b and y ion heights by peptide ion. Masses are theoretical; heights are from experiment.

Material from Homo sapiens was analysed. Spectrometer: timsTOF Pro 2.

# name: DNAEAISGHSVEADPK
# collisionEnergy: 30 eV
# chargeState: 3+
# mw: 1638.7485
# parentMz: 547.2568
MZ | RelativeIntensity | annotation
230.077 | 33 | b2
244.166 | 100 | y2
430.230 | 36 | y4
441.719 | 24 | y8^2
470.230 | 32 | y9^2
491.715 | 45 | b10^2
501.194 | 26 | b5
513.746 | 41 | y10^2
541.249 | 66 | b11^2
559.272 | 20 | y5
570.288 | 43 | y11^2
605.807 | 53 | y12^2
670.328 | 30 | y13^2
705.847 | 50 | y14^2
745.373 | 26 | y7
882.432 | 32 | y8
939.453 | 25 | y9
1026.485 | 26 | y10
1139.569 | 24 | y11
$$$$

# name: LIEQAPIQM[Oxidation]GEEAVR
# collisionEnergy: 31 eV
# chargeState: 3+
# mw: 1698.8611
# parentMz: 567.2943
MZ | RelativeIntensity | annotation
227.175 | 37 | b2
345.224 | 38 | y3
356.218 | 35 | b3
404.187 | 58 | y7^2
474.267 | 40 | y4
484.277 | 36 | b4
555.314 | 46 | b5
573.285 | 33 | y10^2
603.310 | 26 | y5
608.803 | 40 | y11^2
660.331 | 100 | y6
737.354 | 31 | y13^2
765.451 | 27 | b7
807.367 | 35 | y7
935.425 | 28 | y8
1145.562 | 61 | y10
1216.599 | 17 | y11
$$$$

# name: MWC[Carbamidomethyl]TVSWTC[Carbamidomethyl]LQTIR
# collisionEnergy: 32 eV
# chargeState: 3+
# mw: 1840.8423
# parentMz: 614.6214
MZ | RelativeIntensity | annotation
318.127 | 72 | b2
389.251 | 75 | y3
517.309 | 64 | y4
539.279 | 86 | y8^2
630.393 | 100 | y5
790.424 | 87 | y6
891.472 | 61 | y7
951.385 | 85 | b7
1077.551 | 80 | y8
1164.583 | 47 | y9
$$$$

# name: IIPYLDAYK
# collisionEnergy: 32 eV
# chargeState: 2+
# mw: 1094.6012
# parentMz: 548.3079
MZ | RelativeIntensity | annotation
310.176 | 39 | y2
381.213 | 42 | y3
496.240 | 76 | y4
600.376 | 27 | b5
609.324 | 73 | y5
772.388 | 55 | y6
869.440 | 100 | y7
982.524 | 11 | y8
$$$$

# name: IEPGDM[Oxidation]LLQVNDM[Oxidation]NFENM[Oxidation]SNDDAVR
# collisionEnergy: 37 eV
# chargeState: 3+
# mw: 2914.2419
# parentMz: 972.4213
MZ | RelativeIntensity | annotation
345.224 | 30 | y3
397.208 | 67 | b4
519.219 | 53 | y9^2
575.278 | 60 | y5
583.741 | 84 | y10^2
657.275 | 59 | y11^2
659.271 | 4 | b6
689.321 | 45 | y6
772.355 | 86 | b7
776.353 | 57 | y7
787.814 | 45 | y13^2
845.328 | 73 | y14^2
885.439 | 43 | b8
902.349 | 46 | y15^2
923.389 | 43 | y8
951.883 | 100 | y16^2
1013.497 | 46 | b9
1015.913 | 54 | y17^2
1037.432 | 53 | y9
1072.455 | 89 | y18^2
1112.566 | 35 | b10
1166.474 | 47 | y10
1574.621 | 10 | y13
$$$$

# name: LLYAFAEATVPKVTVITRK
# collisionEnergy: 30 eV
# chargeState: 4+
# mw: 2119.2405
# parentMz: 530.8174
MZ | RelativeIntensity | annotation
461.276 | 44 | b4
521.343 | 100 | y9^2
616.414 | 54 | y5
679.381 | 9 | b6
717.462 | 23 | y6
721.440 | 37 | y13^2
756.959 | 45 | y14^2
802.458 | 32 | b15^2
808.424 | 22 | b7
816.530 | 15 | y7
830.493 | 42 | y15^2
944.625 | 21 | y8
1041.678 | 53 | y9
1441.874 | 40 | y13
$$$$

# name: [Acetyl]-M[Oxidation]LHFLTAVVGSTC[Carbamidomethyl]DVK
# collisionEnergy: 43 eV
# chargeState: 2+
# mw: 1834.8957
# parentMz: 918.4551
MZ | RelativeIntensity | annotation
440.196 | 89 | b3
521.239 | 83 | y4
587.265 | 64 | b4
700.349 | 89 | b5
709.319 | 100 | y6
766.340 | 38 | y7
801.396 | 67 | b6
865.408 | 67 | y8
971.502 | 34 | b8
1070.570 | 59 | b9
1136.562 | 37 | y11
1249.646 | 37 | y12
1396.714 | 61 | y13
$$$$

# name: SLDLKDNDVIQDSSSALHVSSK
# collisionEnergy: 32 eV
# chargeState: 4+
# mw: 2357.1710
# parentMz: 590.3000
MZ | RelativeIntensity | annotation
316.150 | 83 | b3
321.177 | 54 | y3
414.732 | 46 | y8^2
420.245 | 31 | y4
451.217 | 56 | b8^2
501.764 | 50 | y10^2
557.304 | 43 | y5
559.278 | 45 | y11^2
621.322 | 25 | b11^2
623.307 | 98 | y12^2
670.388 | 32 | y6
672.356 | 18 | b6
679.849 | 34 | y13^2
741.425 | 36 | y7
809.384 | 28 | b15^2
828.457 | 79 | y8
901.426 | 72 | b8
901.432 | 100 | y17^2
901.444 | 11 | b17^2
915.489 | 27 | y9
1000.495 | 45 | b9
1002.521 | 59 | y10
1117.548 | 12 | y11
1245.607 | 39 | y12
$$$$

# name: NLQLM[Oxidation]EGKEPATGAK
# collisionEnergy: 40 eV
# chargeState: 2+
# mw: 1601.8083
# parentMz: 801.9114
MZ | RelativeIntensity | annotation
356.193 | 100 | b3
447.256 | 57 | y5
544.309 | 36 | y6
801.446 | 43 | y8
802.376 | 30 | b7
987.511 | 38 | y10
1247.630 | 34 | y12
$$$$

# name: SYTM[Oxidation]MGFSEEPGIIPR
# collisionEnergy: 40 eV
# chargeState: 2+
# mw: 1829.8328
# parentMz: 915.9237
MZ | RelativeIntensity | annotation
272.172 | 100 | y2
352.150 | 49 | b3
385.256 | 63 | y3
498.340 | 51 | y4
499.186 | 96 | b4
555.361 | 87 | y5
630.226 | 39 | b5
652.414 | 85 | y6
687.248 | 46 | b6
781.457 | 55 | y7
834.316 | 38 | b7
997.531 | 31 | y9
1050.391 | 32 | b9
1144.600 | 48 | y10
1201.621 | 40 | y11
1559.676 | 39 | b14
$$$$

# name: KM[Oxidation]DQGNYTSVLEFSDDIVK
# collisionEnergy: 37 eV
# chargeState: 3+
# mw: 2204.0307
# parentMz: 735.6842
MZ | RelativeIntensity | annotation
391.165 | 44 | b3
533.277 | 99 | y9^2
570.753 | 94 | b10^2
576.245 | 33 | b5
589.319 | 57 | y5
627.295 | 39 | b11^2
676.351 | 53 | y6
690.288 | 81 | b6
758.383 | 38 | y13^2
765.351 | 44 | b13^2
808.867 | 19 | b14^2
823.420 | 100 | y7
853.351 | 49 | b7
952.462 | 48 | y8
1041.431 | 41 | b9
1065.546 | 70 | y9
1140.499 | 20 | b10
1164.615 | 61 | y10
1251.647 | 57 | y11
$$$$

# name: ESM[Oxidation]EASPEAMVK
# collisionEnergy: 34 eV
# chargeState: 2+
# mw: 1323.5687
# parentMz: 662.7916
MZ | RelativeIntensity | annotation
246.181 | 74 | y2
674.354 | 91 | y6
761.386 | 100 | y7
832.423 | 66 | y8
1108.501 | 74 | y10
$$$$

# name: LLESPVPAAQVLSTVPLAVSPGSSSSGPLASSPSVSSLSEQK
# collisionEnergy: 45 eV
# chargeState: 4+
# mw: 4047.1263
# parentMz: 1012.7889
MZ | RelativeIntensity | annotation
275.171 | 79 | y2
491.246 | 65 | y4
531.277 | 93 | y10^2
604.330 | 45 | y5
618.309 | 100 | y12^2
639.371 | 74 | b6
691.362 | 44 | y6
807.461 | 39 | b8
964.495 | 11 | y9
1061.547 | 28 | y10
1082.024 | 69 | y23^2
1148.579 | 13 | y11
1235.611 | 48 | y12
1272.145 | 67 | y27^2
1505.857 | 21 | b15
$$$$